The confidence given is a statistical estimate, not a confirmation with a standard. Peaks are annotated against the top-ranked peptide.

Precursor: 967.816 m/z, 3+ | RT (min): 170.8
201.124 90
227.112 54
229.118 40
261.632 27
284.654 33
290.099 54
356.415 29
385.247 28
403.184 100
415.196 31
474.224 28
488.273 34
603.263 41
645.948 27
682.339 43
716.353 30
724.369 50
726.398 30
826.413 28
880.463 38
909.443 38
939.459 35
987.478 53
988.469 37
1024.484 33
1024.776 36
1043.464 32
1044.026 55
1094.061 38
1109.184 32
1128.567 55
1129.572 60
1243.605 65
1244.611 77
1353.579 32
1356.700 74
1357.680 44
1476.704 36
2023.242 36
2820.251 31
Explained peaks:
m/z 227.112: y2
m/z 724.369: y7
m/z 880.463: y8
m/z 1128.567: y10
m/z 1243.605: y11
m/z 1356.700: y12
m/z 987.478: y18^2+
m/z 1044.026: y19^2+
m/z 201.124: b2
m/z 403.184: b4
m/z 716.353: b7
m/z 726.398: y13-18^2+
m/z 1129.572: b21-17^2+
m/z 229.118: internal-DI
m/z 290.099: internal-SSD
m/z 1244.611: y11 iso1
Plausible peptides:
  ISSDIEAVLSAADC[Carbamidomethyl]LIDFTRPEGTLAH | high
Modifications: carbamidomethylation on C14 | Monoisotopic mass: 2900.4226 Da | Bond coverage: 11 of 26 | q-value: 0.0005 | Protein's organism: Cupriavidus metallidurans | Stretches of unproven order: I1-S2, S3-D4, I5-A7, S10-L15, F18-T19, P21-L25, A26-H27

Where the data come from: Sample organism: Cupriavidus metallidurans CH34. Sample details: medium: Tris-buffered mineral salt medium with sodium gluconate. The digestion used trypsin. MS instrument: Orbitrap Exploris 480 | fragmentation: HCD.